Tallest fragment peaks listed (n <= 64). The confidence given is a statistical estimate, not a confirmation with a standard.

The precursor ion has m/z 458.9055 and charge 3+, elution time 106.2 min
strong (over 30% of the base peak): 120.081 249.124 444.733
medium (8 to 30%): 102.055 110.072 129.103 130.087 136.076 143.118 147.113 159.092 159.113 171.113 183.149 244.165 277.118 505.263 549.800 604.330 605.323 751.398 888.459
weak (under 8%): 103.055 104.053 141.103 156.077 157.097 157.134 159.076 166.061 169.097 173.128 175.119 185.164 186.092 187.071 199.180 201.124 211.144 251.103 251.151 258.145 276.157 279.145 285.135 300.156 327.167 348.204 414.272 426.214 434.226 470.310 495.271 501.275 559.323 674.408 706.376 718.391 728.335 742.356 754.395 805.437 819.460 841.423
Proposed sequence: FEPIHFVASAEK
Chance of being right: 0.99
Elemental formula: C65H95N15O18 | Theoretical neutral mass: 1373.6980 Da | Error: -2.4 ppm | Explained intensity: 72% | Measured neutral mass: 1373.695 Da | Stretches of unproven order: F1-E2, S9-A10
Labelled peaks:
- 120.081: immonium F
- 249.124: a(2)
- 444.733: y(8)^2+
- 110.072: immonium H
- 129.103: y(1)-H2O
- 183.149: internal PI-CO
- 147.113: y(1)
- 751.398: y(7)
- 102.055: immonium E
- 888.459: y(8)
- 130.087: y(1)-NH3
- 171.113: internal VA
- 143.118: internal VA-CO
- 604.330: y(6)
- 277.118: b(2)
- 505.263: y(5)
- 549.800: y(10)^2+
- 605.323: y(11)-H2O^2+
- 348.204: internal PIH
- 258.145: y(2)-H2O
- 211.144: internal PI
- 285.135: internal HF
- 434.226: y(4)
- 276.157: y(2)
- 495.271: internal PIHF
- 251.151: internal IH
- 159.076: internal AS
- 501.275: y(9)^2+

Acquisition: The sample: organism: Gallus gallus; fraction: high-pH fraction 7. Proteolytic enzyme: trypsin. Note that the data were acquired on Q Exactive with HCD fragmentation.